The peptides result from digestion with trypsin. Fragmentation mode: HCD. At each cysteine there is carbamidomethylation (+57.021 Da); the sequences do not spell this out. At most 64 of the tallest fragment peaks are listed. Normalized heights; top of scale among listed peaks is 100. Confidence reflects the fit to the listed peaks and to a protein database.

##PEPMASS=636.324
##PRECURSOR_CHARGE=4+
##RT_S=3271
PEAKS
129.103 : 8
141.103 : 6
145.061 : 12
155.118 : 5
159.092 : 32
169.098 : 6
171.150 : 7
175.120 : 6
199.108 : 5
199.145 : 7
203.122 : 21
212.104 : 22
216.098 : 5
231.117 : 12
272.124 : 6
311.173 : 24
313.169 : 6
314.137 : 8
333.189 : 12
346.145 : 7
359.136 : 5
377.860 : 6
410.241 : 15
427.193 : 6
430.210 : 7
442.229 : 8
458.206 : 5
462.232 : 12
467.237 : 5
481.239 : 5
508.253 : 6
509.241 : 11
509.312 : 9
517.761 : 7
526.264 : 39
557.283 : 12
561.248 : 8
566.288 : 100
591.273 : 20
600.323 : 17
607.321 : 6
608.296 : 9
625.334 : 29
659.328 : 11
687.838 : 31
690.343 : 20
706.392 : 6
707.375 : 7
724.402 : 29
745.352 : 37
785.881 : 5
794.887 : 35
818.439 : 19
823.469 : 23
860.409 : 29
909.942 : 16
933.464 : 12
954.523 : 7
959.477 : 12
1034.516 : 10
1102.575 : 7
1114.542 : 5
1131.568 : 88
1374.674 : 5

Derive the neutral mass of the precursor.
Mass (neutral) 2541.267 Da, computed as (m/z − 1.00728) × 4.

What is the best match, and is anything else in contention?
SGAPNVVVVMVDGWPTDKVEEASR
Assignment confidence: 99%

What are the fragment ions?
141.103 = int(AP-28); 145.061 = b2; 159.092 = imm W; 169.098 = int(AP); 171.150 = int(VV-28); 175.120 = y1; 199.108 = int(PT); 199.145 = int(VV); 203.122 = int(VM-28); 212.104 = int(PN); 216.098 = b3; 231.117 = int(VM); 272.124 = int(VDG); 311.173 = int(PNV); 314.137 = int(PTD); 333.189 = y3; 346.145 = int(MVD); 359.136 = int(DGW); 377.860 = y10^3; 410.241 = int(PNVV); 427.193 = b5; 442.229 = int(PTDK); 458.206 = int(VDGW); 462.232 = y4; 467.237 = y8^2; 508.253 = b6-18; 509.241 = b6-17; 509.312 = int(PNVVV); 517.761 = y9^2; 526.264 = b6; 557.283 = y10-18^2; 566.288 = y10^2; 591.273 = y5; 607.321 = b7-18; 625.334 = b7; 659.328 = y11^2; 687.838 = y12^2; 690.343 = y6; 706.392 = b8-18; 707.375 = b8-17; 724.402 = b8; 745.352 = y13^2; 785.881 = y14-18^2; 794.887 = y14^2; 818.439 = y7; 823.469 = b9; 860.409 = y15^2; 909.942 = y16^2; 933.464 = y8; 959.477 = y17^2; 1034.516 = y9; 1114.542 = y10-17; 1131.568 = y10; 1374.674 = y12

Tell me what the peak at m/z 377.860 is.
m/z 377.860, ion y10^3, the last 10 residues (PTDKVEEASR), charge 3+.

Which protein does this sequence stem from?
Vitrin (VIT, Q6UXI7), residues 392 to 415.

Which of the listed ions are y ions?
y1, y3, y4, y5, y6, y7, y8, y9, y10, y11, y12, y13, y14, y15, y16 and y17.